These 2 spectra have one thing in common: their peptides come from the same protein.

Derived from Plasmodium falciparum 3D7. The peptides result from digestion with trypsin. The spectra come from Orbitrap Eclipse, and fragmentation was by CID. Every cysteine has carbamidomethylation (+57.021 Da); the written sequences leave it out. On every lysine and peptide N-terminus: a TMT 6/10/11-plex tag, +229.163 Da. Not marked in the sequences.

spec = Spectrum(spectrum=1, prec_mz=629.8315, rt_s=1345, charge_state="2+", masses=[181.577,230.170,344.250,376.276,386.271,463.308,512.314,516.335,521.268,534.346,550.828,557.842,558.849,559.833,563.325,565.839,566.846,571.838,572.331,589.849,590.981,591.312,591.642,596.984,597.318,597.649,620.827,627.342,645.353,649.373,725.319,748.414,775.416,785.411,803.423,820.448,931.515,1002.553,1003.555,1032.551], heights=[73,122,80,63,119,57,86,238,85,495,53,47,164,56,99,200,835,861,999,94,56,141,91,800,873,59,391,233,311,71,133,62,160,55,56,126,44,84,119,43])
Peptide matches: {"RGS(ph)DASK": 0.99}
Marked peaks:
- 376.276: y1
- 463.308: y2
- 534.346: y3
- 649.373: y4
- 386.271: b1
- 725.319: b4
- 516.335: y3-18
- 775.416: y6-98
- 512.314: b3-98
- 627.342: b4-98
- 785.411: b6-98
- 620.827: p-18^2
- 230.170: intact tag

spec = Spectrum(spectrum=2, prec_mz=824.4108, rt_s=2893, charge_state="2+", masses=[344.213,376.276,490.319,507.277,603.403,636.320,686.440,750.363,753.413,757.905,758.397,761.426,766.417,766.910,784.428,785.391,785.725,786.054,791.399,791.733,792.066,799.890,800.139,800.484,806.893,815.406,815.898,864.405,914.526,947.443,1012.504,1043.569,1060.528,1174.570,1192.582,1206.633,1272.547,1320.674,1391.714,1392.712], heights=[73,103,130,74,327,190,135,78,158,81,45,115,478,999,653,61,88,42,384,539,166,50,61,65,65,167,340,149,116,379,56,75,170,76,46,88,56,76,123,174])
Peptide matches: {"NYENNT(ph)LNK": 0.99}
Marked peaks:
- 376.276: y1
- 490.319: y2
- 603.403: y3
- 1012.504: y6
- 344.213: b1
- 507.277: b2
- 636.320: b3
- 750.363: b4
- 864.405: b5
- 1272.547: b8
- 686.440: y4-98
- 800.484: y5-98
- 914.526: y6-98
- 1043.569: y7-98
- 1206.633: y8-98
- 947.443: b6-98
- 1060.528: b7-98
- 1174.570: b8-98
- 815.406: p-18^2
- 815.898: p-17^2

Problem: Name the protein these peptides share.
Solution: Myosin E, putative (PF3D7_0613900, C6KSY1).